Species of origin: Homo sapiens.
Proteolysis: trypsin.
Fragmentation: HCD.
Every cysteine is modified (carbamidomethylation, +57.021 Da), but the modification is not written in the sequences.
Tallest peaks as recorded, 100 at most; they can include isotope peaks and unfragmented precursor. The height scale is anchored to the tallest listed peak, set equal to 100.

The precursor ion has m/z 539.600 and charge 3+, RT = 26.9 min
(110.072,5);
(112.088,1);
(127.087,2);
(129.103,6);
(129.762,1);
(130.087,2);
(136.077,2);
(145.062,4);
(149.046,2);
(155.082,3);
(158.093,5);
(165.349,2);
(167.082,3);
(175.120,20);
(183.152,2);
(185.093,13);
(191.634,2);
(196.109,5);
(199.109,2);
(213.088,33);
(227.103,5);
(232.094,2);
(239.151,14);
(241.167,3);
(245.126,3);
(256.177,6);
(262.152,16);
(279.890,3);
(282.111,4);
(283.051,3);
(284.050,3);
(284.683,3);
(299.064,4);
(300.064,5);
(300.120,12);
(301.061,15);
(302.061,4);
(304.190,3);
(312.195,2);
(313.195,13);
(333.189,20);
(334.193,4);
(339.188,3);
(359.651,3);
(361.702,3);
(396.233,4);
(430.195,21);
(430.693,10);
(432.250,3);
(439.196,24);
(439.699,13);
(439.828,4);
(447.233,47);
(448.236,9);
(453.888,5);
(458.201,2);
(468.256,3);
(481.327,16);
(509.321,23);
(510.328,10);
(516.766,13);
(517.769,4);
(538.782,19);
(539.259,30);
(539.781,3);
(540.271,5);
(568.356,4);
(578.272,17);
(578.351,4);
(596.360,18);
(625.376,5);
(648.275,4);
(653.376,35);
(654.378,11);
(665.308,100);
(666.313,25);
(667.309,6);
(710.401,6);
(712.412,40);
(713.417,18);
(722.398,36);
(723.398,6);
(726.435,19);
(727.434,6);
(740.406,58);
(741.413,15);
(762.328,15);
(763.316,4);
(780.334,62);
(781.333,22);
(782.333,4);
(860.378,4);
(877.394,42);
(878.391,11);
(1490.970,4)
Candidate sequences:
#1 VRGPVSGSPDSMNASR	secure, 99%
Modified residues: none | Organism: Homo sapiens | Observed mass: 1615.778 Da
Ions assigned: y6 (665.308) | y7 (780.334) | b8 (740.406) | y4 (447.233) | y8 (877.394) | a8 (712.412) | b8-H2O (722.398) | b7 (653.376) | internal PD (213.088) | y6 M+1 (666.313) | y8²⁺ (439.196) | b5 (509.321) | y7 M+1 (781.333) | y8-H2O²⁺ (430.195) | y3 (333.189) | y1 (175.120) | a8 M+1 (713.417) | b6 (596.360) | y5 (578.272) | a5 (481.327) | y2 (262.152) | y7-H2O (762.328) | b8 M+1 (741.413) | b2-NH3 (239.151) | b3 (313.195) | y8²⁺ M+1 (439.699) | internal SP (185.093) | internal SPD (300.120) | y8 M+1 (878.391) | b7 M+1 (654.378) | y8-H2O²⁺ M+1 (430.693) | b5 M+1 (510.328) | y4 M+1 (448.236) | b2 (256.177) | b8-H2O M+1 (723.398) | y1-NH3 (158.093) | a7 (625.376) | internal SPD-H2O (282.111) | a6 (568.356) | y7 M+2 (782.333) | y6-NH3 (648.275) | y3 M+1 (334.193) | internal SG (145.062) | internal SP-H2O (167.082) | b8-H2O²⁺ (361.702) | y2-NH3 (245.126) | internal GP (155.082) | internal SGS (232.094) | internal GP-CO (127.087) | imm R-NH3 (112.088)